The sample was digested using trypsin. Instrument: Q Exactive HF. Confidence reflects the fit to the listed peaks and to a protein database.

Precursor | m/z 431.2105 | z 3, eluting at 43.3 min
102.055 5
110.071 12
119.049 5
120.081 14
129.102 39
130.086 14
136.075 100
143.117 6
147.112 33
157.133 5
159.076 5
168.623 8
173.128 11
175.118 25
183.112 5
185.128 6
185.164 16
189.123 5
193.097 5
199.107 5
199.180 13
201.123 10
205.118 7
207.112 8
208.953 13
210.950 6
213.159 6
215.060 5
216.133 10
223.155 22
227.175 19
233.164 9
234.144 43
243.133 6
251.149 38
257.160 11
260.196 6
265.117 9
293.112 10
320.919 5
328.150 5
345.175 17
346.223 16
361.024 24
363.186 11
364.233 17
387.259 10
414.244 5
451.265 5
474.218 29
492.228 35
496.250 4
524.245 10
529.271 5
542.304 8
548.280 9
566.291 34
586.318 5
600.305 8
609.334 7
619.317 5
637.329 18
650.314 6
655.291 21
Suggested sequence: HLISDAYEESK (99%)
Monoisotopic mass: 1290.6092 Da | Mass error: +0.4 ppm | Cleavages seen: 9 of 10 | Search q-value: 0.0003 | Measured neutral mass: 1290.610 Da
Assignments:
m/z 102.055: immonium E
m/z 110.071: immonium H
m/z 129.102: y1-H2O
m/z 130.086: y1-NH3
m/z 136.075: immonium Y
m/z 147.112: y1
m/z 173.128: int. IS-CO
m/z 183.112: int. IS-H2O
m/z 199.180: int. LI-CO
m/z 201.123: int. IS
m/z 216.133: y2-H2O
m/z 223.155: a2
m/z 227.175: int. LI
m/z 234.144: y2
m/z 251.149: b2
m/z 265.117: int. YE-CO
m/z 293.112: int. YE
m/z 328.150: y5(2+)
m/z 345.175: y3-H2O
m/z 346.223: b3-H2O
m/z 363.186: y3
m/z 364.233: b3
m/z 451.265: b4
m/z 474.218: y4-H2O
m/z 492.228: y4
m/z 548.280: b5-H2O
m/z 566.291: b5
m/z 609.334: a6
m/z 619.317: b6-H2O
m/z 637.329: b6
m/z 655.291: y5